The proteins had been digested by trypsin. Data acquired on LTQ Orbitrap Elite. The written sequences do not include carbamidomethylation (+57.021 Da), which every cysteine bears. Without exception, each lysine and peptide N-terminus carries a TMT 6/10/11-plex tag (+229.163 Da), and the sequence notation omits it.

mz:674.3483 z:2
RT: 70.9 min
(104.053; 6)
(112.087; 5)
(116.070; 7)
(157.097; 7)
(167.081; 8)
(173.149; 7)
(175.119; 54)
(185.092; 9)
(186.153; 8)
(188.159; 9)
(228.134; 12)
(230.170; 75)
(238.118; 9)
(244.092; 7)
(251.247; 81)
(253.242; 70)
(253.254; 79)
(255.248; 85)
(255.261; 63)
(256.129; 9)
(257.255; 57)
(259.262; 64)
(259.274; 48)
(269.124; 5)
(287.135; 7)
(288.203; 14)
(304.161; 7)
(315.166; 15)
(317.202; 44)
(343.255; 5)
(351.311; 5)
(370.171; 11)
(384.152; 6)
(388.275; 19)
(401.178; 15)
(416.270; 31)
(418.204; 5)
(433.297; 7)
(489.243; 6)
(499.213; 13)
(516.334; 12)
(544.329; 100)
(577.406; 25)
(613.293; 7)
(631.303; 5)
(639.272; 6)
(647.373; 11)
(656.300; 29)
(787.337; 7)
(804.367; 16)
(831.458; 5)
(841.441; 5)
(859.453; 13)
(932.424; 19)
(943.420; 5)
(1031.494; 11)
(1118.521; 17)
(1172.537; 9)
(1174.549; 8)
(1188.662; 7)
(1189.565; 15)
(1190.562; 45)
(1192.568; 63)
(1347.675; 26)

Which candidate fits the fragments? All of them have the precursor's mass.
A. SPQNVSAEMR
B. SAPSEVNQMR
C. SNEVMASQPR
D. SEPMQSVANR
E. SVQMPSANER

Answer: E
Totals of matched b and y ions: 3 for A, 3 for B, 3 for C, 3 for D and 11 for E.

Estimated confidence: 0.99
Annotated peaks: 175.119: y1 | 304.161: y2 | 418.204: y3 | 489.243: y4 | 804.367: y7 | 932.424: y8 | 1031.494: y9 | 317.202: b1 | 416.270: b2 | 544.329: b3 | 859.453: b6 | 287.135: y2-NH3 | 401.178: y3-NH3 | 656.300: y6-NH3 | 787.337: y7-NH3 | 841.441: b6-H2O | 388.275: a2 | 516.334: a3 | 831.458: a6 | 238.118: internal PSA-H2O | 256.129: internal PSA | 370.171: internal PSAN | 499.213: internal PSANE | 104.053: immonium M | 112.087: immonium R-NH3 | 230.170: cleaved tag